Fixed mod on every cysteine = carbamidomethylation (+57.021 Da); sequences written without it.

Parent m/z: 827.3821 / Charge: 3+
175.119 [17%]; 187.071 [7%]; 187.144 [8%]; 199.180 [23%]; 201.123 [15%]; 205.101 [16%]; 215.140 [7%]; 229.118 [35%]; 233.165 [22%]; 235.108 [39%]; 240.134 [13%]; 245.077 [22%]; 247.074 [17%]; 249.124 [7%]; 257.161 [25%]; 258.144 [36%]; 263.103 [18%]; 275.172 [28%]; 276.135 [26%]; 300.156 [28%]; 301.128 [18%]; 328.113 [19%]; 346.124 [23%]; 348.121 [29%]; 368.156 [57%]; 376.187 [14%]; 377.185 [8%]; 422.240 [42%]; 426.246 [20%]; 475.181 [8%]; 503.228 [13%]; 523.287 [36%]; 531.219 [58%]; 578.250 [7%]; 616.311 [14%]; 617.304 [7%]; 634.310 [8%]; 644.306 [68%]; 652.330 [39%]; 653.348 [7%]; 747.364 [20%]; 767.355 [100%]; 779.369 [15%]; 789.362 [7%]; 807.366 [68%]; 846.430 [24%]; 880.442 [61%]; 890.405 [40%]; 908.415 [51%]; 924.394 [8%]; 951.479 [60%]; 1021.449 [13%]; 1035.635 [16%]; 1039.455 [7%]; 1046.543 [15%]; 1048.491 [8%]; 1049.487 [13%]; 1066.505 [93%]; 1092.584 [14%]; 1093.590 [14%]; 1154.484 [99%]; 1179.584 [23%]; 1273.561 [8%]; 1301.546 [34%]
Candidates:
1) TEHYLYTMDFLDAIDETFQK | confident
Elemental formula: C113H162N24O37S
Theoretical neutral mass: 2479.1253 Da
Mass error: -0.4 ppm
Backbone bonds with an ion: 16 of 19
Source protein: Isocitrate dehydrogenase [NADP] (DPMN_020982, A0A9D4NM55)
Location: 425-444
Protein's organism: Dreissena polymorpha
Order not fixed by the main ion series: T1-H3, Q19-K20
Ions assigned: y6 767.355 | b9 1154.484 | y9 1066.505 | b5 644.306 | b6 807.366 | y7 880.442 | y8 951.479 | b4 531.219 | b3 368.156 | b7 908.415 | y3 422.240 | b7-H2O 890.405 | y5 652.330 | internal DF-CO 235.108 | y2-NH3 258.144 | y4 523.287 | internal LD 229.118 | b10 1301.546 | internal TMD 348.121 | y2 275.172 | internal LDA 300.156 | internal FQ 276.135 | y2-H2O 257.161 | internal DET 346.124 | y10 1179.584 | internal DE 245.077 | internal DET-H2O 328.113 | internal DF 263.103 | internal HY 301.128 | internal MD 247.074 | a6 779.369 | internal LD-CO 201.123 | internal DFL 376.187 | a5 616.311 | b8-H2O 1021.449 | a4 503.228 | y9-NH3 1049.487 | a10 1273.561 | y9-H2O 1048.491 | internal TFQ 377.185 | internal TF 249.124 | b8 1039.455 | internal DA 187.071 | b6-H2O 789.362

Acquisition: Taxon: Dreissena polymorpha. Enzyme used for proteolysis: trypsin. Mass spectrometer: Q Exactive.